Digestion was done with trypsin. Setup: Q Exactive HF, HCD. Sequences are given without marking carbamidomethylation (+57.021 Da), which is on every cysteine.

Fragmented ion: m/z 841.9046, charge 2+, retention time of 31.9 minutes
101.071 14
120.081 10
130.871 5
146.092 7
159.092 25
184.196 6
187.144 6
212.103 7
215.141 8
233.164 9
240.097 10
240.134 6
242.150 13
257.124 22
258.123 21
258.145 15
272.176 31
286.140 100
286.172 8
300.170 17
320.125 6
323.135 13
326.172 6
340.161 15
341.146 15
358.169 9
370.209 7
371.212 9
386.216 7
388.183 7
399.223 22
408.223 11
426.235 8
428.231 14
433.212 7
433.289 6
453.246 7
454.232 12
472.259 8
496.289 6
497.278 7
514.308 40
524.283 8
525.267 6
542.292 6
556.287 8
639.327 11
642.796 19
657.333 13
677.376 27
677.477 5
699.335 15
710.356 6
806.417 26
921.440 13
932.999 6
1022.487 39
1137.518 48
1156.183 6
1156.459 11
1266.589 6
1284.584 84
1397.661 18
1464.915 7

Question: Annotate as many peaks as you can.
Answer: 514.308 is y4 | 677.376 is y5 | 806.417 is y6 | 921.440 is y7 | 1022.487 is y8 | 1137.518 is y9 | 1284.584 is y10 | 642.796 is y10++ | 1397.661 is y11 | 699.335 is y11++ | 286.140 is b3 | 399.223 is b4 | 497.278 is y4-NH3 | 258.145 is a3 | 212.103 is PN internal | 120.081 is imm(F)

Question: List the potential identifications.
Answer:
  GDIIFDTDEYPNRK (0.99)

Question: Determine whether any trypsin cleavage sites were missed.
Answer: Yes, 1; the enzyme did not cut after R13.